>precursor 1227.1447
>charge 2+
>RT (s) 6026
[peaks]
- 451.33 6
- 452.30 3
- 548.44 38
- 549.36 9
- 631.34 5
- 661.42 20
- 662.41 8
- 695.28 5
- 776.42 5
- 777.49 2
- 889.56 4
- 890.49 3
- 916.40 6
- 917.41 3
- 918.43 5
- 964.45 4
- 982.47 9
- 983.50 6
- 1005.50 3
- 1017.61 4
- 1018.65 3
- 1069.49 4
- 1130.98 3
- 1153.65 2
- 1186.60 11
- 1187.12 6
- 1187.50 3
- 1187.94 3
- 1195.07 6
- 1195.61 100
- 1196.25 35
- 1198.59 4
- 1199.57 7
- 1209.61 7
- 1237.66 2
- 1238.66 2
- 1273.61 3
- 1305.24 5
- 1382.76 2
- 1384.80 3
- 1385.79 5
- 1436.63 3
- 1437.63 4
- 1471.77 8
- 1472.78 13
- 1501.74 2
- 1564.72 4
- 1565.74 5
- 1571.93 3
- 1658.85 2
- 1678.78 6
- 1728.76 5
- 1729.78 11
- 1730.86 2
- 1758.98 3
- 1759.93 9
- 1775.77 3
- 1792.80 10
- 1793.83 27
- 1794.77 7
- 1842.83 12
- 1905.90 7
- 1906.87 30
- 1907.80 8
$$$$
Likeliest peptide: (+304.21)-M(+15.99)QDTSVSFGYQLDLPK(+304.21), 99%
Modified residues: a TMTpro tag on the N-terminus, oxidation on M1 and a TMTpro tag on K16 | Formula: C97[13C]14H175N21[15N]4O34S | Calculated monoisotopic mass: 2452.2805 Da | Backbone bonds with an ion: 11 of 15 | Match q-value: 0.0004 | From protein: Mitochondrial import receptor subunit TOM40 homolog (TOMM40, O96008) | Position in protein: 294-309 | Observed mass: 2452.275 Da | Residues the ladder does not order: M1-D3, T4-V6
Assignments: y1 at 451.33, y2 at 548.44, y2 13C at 549.36, y3 at 661.42, y3 13C at 662.41, b3 at 695.28, y4 at 776.42, y4 13C at 777.49, y5 at 889.56, b6-H2O at 964.45, b6 at 982.47, b6 13C at 983.50, y6 at 1017.61, y6 13C at 1018.65, b7 at 1069.49, b8-H2O at 1198.59, b8-NH3 at 1199.57, y8 at 1237.66, y8 13C at 1238.66, b9 at 1273.61, y9 at 1384.80, b10 at 1436.63, y10 at 1471.77, b11 at 1564.72, y13 at 1758.98, b13-NH3 at 1775.77, b13 at 1792.80, b14 at 1905.90

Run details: Derived from Homo sapiens. Conditions of this sample: strain: Ramos; material: cells; extract: streptavidin enrichment of probe-labelled proteins (protein-directed ABPP); method: TMT multiplex, MS3, Orbitrap; multiplexed conditions: DMSO or competitors FWG-1A, FWG-1B, FWG-2A, FWG-2B (50 µM, 3 h) followed by alkyne probes FWG-3A, FWG-3B, FWG-4A, FWG-4B (10 µM, 1 h); fraction: 07. Cleaved with trypsin. Fragmentation technique: CID. Fragments were measured at unit resolution, so match them within 0.5 m/z.